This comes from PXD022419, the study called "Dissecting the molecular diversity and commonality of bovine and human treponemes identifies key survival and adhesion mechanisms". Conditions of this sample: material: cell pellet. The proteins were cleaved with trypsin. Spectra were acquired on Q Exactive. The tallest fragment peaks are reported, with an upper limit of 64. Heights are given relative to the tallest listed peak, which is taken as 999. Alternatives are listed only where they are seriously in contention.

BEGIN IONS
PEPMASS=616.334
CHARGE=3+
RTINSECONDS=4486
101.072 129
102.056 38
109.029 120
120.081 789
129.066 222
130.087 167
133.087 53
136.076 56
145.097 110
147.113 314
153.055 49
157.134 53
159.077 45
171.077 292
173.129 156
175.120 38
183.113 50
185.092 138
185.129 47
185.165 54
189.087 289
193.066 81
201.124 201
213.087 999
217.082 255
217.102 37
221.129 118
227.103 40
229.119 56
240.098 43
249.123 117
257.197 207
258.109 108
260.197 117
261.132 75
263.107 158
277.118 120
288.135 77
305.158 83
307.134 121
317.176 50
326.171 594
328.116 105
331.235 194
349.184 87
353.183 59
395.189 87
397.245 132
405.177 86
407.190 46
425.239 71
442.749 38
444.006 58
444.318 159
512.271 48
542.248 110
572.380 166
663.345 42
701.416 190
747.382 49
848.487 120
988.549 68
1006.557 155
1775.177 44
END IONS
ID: TDPDLVSLGTFEQIALK [99%]
Molecular formula: C83H135N19O28
Intensity explained: 46%
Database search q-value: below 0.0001
Neutral mass: 1845.980 Da
Stretches of unproven order: T1-D2, P3-L5, V6-L8, G9-T10
Matched peaks:
y1	147.11
y2	260.20
y3	331.24
y4	444.32
y5	572.38
y6	701.42
y7	848.49
y9	1006.56
b2	217.08
b5	542.25
y1-NH3	130.09
y9-H2O	988.55
a2	189.09
int PDL	326.17
int DPD	328.12
int FEQ	405.18
int PDLV	425.24
int PDLVS	512.27
imm Q	101.07
imm E	102.06
imm F	120.08